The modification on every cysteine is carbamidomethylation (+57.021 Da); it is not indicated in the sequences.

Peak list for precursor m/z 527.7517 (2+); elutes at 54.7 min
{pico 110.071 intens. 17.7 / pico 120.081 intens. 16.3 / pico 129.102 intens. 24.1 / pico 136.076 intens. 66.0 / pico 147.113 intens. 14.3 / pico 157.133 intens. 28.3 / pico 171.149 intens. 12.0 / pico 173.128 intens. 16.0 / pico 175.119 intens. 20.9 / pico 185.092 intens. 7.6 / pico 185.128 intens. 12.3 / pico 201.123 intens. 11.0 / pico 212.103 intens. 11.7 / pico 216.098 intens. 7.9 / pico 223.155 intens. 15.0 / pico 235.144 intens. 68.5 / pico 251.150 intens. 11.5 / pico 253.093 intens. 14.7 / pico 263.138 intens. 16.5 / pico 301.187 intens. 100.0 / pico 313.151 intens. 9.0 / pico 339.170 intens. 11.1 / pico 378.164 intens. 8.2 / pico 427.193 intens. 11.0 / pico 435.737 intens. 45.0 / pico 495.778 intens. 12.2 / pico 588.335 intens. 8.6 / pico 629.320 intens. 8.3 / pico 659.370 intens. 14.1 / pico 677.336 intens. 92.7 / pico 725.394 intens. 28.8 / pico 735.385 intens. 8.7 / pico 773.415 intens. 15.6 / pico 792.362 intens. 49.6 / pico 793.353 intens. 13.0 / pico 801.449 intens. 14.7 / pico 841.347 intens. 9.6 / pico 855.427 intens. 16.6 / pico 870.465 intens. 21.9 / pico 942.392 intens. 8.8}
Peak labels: y1 +R = 175.119, y6 = 677.336, y6²⁺ = 339.170, y7 +D = 792.362, b2 +YV = 263.138, b3 +D = 378.164, a2 = 235.144, F immonium = 120.081, Y immonium = 136.076
Match: YVDPNFSGR
Assignment confidence: 0.90
Formula: C47H67N13O15 | Calculated monoisotopic mass: 1053.4880 Da | Mass error: +0.8 ppm | Cleavages seen: 3 of 8 | Precursor neutral mass: 1053.489 Da
Likely interfering peptide: ALPNAAAEVAK/2 at m/z 527.80, with y1 = 147.113, b2 = 185.128, y6 = 588.335, y7 = 659.370, y8 = 773.415, y9 = 870.465

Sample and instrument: Digestion protease: trypsin. Note that the data were acquired on Orbitrap Exploris 480 with HCD fragmentation.